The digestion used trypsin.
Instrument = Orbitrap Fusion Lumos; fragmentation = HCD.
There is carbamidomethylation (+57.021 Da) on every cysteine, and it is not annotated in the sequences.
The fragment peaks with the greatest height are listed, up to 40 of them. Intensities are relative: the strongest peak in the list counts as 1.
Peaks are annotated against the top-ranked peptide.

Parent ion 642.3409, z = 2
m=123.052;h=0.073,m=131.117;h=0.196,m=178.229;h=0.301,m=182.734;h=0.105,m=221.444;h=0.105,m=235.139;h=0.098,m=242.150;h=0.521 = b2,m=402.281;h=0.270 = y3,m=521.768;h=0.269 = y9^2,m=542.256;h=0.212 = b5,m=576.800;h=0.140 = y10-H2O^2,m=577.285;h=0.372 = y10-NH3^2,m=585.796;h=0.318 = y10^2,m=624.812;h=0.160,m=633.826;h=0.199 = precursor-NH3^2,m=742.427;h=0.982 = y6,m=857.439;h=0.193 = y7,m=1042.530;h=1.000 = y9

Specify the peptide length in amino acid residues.
The peptide has 11 residues.

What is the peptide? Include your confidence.
IQGQDPQDRVK 99%

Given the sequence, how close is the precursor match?
theoretical_mz=642.3388; error=+3.3 ppm.

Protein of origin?
C-type mannose receptor 2 (Mrc2, Q64449), residues 985 to 995.